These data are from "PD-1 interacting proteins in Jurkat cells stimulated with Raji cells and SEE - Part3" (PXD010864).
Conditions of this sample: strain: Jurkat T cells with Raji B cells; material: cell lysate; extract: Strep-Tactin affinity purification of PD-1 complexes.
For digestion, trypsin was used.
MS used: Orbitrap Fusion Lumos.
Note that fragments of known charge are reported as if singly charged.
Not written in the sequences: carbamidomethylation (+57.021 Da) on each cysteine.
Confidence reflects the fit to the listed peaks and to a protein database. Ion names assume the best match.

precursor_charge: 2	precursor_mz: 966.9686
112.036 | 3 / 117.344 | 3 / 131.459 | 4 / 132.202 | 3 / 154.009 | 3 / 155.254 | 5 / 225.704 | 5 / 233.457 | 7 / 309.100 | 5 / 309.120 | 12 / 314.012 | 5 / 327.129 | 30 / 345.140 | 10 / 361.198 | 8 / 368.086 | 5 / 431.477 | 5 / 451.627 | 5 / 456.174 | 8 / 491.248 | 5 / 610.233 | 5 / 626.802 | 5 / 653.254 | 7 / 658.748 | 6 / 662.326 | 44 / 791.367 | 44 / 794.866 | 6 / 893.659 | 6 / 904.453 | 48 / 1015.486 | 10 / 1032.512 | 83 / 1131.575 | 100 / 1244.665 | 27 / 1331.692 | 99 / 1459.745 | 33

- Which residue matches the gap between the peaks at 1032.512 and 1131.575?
  The difference is 99.063, which corresponds to valine (V), residue mass 99.068.

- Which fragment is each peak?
  1131.58 y9, 1331.69 y11, 1032.51 y8, 904.45 y7, 791.37 y6, 662.33 y5, 1459.75 y12, 327.13 b3-H2O, 1244.67 y10, 345.14 b3, 1015.49 y8-NH3, 456.17 b4-H2O, 361.20 y2

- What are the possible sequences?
  ESQEQSLVQLEATEWR, probability 99%

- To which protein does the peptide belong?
  Phostensin (PPP1R18, Q6NYC8), residues 247 to 262.

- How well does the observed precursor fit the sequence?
  The theoretical m/z is 966.9685, which gives an error of +0.1 ppm.

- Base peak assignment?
  m/z 1131.575 is y9: the last 9 residues (VQLEATEWR), charge 1+.